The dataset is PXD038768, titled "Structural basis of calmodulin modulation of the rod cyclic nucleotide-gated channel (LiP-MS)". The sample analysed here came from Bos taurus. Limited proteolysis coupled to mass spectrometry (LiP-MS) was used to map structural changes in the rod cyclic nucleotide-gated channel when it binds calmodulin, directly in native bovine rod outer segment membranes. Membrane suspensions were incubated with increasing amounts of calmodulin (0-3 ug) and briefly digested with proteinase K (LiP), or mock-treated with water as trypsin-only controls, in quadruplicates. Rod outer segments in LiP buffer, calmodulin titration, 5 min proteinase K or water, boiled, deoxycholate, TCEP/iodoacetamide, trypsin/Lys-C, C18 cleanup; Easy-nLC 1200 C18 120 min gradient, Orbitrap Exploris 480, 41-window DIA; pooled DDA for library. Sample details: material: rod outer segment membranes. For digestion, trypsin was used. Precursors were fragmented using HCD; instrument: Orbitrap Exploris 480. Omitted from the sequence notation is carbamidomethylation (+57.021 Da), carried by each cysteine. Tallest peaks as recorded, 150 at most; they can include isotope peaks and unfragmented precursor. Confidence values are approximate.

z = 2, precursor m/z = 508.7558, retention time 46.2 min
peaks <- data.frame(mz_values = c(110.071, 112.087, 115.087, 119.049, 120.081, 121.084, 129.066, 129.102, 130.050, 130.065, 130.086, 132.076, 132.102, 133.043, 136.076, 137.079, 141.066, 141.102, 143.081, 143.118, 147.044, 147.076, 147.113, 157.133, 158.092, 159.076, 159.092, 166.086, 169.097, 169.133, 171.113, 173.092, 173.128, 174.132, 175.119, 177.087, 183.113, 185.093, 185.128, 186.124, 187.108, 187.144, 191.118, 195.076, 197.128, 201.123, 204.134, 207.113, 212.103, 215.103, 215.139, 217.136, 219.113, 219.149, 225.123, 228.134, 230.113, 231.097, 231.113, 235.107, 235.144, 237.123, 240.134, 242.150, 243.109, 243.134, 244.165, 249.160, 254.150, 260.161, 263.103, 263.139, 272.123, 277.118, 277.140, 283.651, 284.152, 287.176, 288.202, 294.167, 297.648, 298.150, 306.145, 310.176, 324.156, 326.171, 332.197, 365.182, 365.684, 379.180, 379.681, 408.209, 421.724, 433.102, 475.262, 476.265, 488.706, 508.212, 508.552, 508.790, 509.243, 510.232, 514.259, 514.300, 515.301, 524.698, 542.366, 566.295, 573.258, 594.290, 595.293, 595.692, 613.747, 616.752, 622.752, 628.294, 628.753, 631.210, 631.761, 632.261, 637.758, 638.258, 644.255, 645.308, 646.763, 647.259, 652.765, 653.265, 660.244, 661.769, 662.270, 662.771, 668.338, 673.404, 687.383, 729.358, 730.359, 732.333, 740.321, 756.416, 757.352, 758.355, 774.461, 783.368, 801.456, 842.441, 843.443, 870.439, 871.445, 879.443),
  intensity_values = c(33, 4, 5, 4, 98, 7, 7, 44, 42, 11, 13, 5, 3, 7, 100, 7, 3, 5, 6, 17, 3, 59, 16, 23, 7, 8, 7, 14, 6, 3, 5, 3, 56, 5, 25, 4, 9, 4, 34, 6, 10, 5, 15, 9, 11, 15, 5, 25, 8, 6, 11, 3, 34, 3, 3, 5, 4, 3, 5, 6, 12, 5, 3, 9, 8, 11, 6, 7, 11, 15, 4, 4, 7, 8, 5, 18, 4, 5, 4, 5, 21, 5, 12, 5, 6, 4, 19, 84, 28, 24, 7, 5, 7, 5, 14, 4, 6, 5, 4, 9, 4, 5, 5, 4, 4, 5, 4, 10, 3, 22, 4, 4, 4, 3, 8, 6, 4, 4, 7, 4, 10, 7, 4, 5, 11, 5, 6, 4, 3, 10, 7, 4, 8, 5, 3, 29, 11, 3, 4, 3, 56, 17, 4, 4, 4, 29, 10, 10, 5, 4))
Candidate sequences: {"HRNWYIQ": 0.99}
Molecular formula: C47H65N15O11
Error: -1.7 ppm
Cleavages seen: 6 of 6
Observed mass: 1015.497 Da
Stretches of unproven order: none
Ion assignments: 136.08 -> immonium Y, 147.08 -> y1, 757.35 -> b5, 130.05 -> y1-NH3, 110.07 -> immonium H, 842.44 -> a6, 729.36 -> a5, 379.18 -> b5^2+, 594.29 -> b4, 297.65 -> b4^2+, 758.36 -> b5 isotope, 260.16 -> y2, 243.13 -> y2-NH3, 730.36 -> a5 isotope, 566.30 -> a4, 870.44 -> b6, 843.44 -> a6 isotope, 242.15 -> y2-H2O, 137.08 -> immonium Y isotope, 129.07 -> y1-H2O, 159.09 -> immonium W, 379.68 -> b5^2+ isotope, 298.15 -> b4^2+ isotope, 408.21 -> b3, 294.17 -> b2, 277.14 -> b2-NH3, 871.45 -> b6 isotope, 112.09 -> immonium R-NH3, 740.32 -> b5-NH3, 879.44 -> y6, 595.29 -> b4 isotope